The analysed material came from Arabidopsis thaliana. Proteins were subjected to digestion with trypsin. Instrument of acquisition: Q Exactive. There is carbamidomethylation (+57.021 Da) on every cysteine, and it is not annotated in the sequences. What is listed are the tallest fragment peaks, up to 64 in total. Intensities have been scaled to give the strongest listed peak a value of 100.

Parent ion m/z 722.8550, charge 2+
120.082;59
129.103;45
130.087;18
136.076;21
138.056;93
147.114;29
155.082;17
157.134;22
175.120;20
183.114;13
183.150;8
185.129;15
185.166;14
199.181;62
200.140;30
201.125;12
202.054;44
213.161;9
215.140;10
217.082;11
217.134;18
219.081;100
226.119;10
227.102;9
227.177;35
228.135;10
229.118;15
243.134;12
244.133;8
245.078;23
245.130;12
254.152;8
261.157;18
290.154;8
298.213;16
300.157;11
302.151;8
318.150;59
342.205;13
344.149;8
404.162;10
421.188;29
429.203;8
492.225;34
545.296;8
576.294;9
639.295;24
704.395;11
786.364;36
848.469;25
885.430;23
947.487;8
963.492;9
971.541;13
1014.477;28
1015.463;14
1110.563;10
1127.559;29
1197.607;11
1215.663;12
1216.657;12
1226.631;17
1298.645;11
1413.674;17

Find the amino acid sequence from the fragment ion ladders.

The neutral mass of the precursor (m/z 722.8550, 2+) is 1443.695 Da.

y ions read from the C-terminal end; the starting point is water plus a proton (19.018):
y1 147.114: +128.096 = K
y2 261.157: +114.043 = N
y3 421.188: +160.031 = C(+57.02)
y4 492.225: +71.037 = A
y5 639.295: +147.070 = F
y6 786.364: +147.069 = F
y7 885.430: +99.066 = V
y8 1014.477: +129.047 = E
y9 1127.559: +113.082 = L/I
y10 1226.631: +99.072 = V
MH+ exceeds the last y ion by 218.07, corresponding to a gap that may be A + M(+15.99), or M + S (this step gives no order)

b series, read from the N-terminus, beginning at a proton (1.007):
b2 219.081: +218.074 = a gap that may be A + M(+15.99), or M + S (this step gives no order)
b3 318.150: +99.069 = V

Together the steps give (218.074 Da)VLEVFFACNK, with each open stretch written as its mass. I and L are not distinguished.

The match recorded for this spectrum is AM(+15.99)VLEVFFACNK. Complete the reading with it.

AM(+15.99) accounts for the 218.074 gap (calc. 218.073).
The peptide's calculated mass is 1443.689 Da.

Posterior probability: 99%
Interpreted peaks: 120.082 [F immonium]; 129.103 [y1-H2O+]; 130.087 [y1-NH3+]; 147.114 [y1+]; 155.082 [b2-CH4SO+]; 219.081 [b2+]; 244.133 [y2-NH3+]; 254.152 [b3-CH4SO+]; 261.157 [y2+]; 290.154 [a3+]; 318.150 [b3+]; 342.205 [internal VLE]; 404.162 [y3-NH3+]; 421.188 [y3+]; 492.225 [y4+]; 639.295 [y5+]; 786.364 [y6+]; 885.430 [y7+]; 1014.477 [y8+]; 1127.559 [y9+]; 1226.631 [y10+]